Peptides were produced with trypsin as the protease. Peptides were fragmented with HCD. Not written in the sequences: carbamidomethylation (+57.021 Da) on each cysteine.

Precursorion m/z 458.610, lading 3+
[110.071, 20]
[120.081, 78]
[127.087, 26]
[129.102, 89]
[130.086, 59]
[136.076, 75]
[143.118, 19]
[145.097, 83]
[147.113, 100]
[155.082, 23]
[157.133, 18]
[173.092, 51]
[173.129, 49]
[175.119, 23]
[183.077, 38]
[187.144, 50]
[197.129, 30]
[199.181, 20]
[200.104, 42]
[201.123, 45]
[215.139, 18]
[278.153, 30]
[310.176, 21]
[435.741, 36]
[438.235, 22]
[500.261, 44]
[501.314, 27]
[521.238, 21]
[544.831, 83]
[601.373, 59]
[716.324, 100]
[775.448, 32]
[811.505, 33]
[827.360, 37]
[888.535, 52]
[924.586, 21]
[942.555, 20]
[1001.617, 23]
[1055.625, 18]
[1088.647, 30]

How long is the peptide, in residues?
12 amino acid residues.

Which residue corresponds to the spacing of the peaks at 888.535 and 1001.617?
That is a gap of 113.082, so it matches leucine or isoleucine (L/I) (residue mass 113.084).

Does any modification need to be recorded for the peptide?
No, nothing to report.

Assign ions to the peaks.
y1 +K at 147.113, y2 +M at 278.153, y6 at 775.448, y7 +L at 888.535, y8 +L at 1001.617, y8 2+ at 501.314, y9 +S at 1088.647, y9 2+ at 544.831, y10 2+ +L at 601.373, b2 +AT at 173.092, y1-H2O at 129.102, y1-NH3 at 130.086, b2-H2O at 155.082, a2 at 145.097

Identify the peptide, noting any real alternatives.
ATLSLLERVLMK
Confidence: very strong, 99%
Other candidates: none

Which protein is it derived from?
Calcium-dependent secretion activator 1 (CADPS, Q9ULU8, Homo sapiens), residues 812 to 823 (not unique: other genes encoding it, 3).